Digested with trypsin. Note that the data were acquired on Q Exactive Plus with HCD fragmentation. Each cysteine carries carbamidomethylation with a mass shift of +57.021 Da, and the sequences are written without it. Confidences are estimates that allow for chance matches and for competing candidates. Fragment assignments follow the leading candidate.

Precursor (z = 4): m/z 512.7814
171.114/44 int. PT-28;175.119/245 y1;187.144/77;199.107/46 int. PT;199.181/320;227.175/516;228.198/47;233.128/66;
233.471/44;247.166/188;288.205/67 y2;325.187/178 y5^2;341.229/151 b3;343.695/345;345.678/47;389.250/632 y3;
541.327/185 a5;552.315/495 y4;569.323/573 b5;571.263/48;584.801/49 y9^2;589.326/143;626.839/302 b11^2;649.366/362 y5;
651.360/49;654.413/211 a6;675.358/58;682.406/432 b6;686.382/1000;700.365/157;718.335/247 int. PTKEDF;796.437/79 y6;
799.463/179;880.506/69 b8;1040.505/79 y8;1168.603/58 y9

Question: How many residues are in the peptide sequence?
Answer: The peptide has 17 residues.

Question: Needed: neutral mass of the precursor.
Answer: 2047.096 Da, the result of (m/z minus 1.00728) times 4.

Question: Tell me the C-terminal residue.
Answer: That is arginine (R).

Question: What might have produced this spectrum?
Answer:
#1 ALRPMLPTKEDFPYTIR	99%